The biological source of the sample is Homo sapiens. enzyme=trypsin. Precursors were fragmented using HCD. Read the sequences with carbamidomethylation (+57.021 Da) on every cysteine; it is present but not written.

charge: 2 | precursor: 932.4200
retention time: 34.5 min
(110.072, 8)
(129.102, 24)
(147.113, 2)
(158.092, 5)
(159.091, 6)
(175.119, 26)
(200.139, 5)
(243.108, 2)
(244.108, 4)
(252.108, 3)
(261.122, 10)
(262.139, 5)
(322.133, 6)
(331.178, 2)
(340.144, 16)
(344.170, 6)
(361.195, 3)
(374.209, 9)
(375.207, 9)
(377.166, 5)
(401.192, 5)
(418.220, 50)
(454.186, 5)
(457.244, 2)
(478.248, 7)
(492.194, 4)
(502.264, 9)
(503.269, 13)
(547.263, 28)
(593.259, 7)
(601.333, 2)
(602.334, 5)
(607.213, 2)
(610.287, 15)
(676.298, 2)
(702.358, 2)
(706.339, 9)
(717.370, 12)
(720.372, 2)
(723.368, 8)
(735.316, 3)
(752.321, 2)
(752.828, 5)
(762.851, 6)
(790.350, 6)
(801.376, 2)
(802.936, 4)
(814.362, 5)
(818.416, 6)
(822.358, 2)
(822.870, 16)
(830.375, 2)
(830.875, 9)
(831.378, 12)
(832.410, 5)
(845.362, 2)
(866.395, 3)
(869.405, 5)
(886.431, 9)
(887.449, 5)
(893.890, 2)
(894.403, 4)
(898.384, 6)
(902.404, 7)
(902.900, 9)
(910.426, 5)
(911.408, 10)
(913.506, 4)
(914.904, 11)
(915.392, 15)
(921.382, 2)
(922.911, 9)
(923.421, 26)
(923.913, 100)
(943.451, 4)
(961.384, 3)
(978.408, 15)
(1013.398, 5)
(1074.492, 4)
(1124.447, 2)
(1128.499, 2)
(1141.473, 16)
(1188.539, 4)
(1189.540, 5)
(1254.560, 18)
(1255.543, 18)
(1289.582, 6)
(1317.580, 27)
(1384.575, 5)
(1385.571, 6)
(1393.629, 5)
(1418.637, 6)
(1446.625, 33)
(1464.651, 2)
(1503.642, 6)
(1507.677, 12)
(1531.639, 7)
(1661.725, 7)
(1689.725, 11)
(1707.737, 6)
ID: AMHNRLYGMNEEGWR (0.99)
Mods: none
Formula: C79H118N26O23S2
Monoisotopic mass: 1862.8305 Da
Error: -2.7 ppm
Matched intensity: 65%
Cleavages seen: 13 of 14
Species: Homo sapiens
Observed mass: 1862.825 Da
Assignments:
ion	m/z
imm H	110.072
y1-NH3+	158.092
imm W	159.091
y1+	175.119
int. GW	244.108
int. HN	252.108
b3-H2O+	322.133
b3+	340.144
y2-NH3+	344.170
y2+	361.195
y3-NH3+	401.192
y3+	418.220
b4+	454.186
y4+	547.263
b5-NH3+	593.259
b5+	610.287
y5+	676.298
b6-NH3+	706.339
b6+	723.368
b13++	752.321
y12++	762.851
y6+	790.350
y13-NH3++	822.870
y13++	831.378
b14++	845.362
b7-NH3+	869.405
b7+	886.431
y7+	921.382
precursor-H2O++	923.421
precursor-NH3++	923.913
b8+	943.451
y8-NH3+	961.384
y8+	978.408
b9+	1074.492
y9-NH3+	1124.447
y9+	1141.473
b10+	1188.539
b10+ isotope	1189.540
y10+	1254.560
a11+	1289.582
b11+	1317.580
y11-NH3+	1393.629
a12+	1418.637
b12+	1446.625
b13+	1503.642
y12-NH3+	1507.677
a14+	1661.725
b14+	1689.725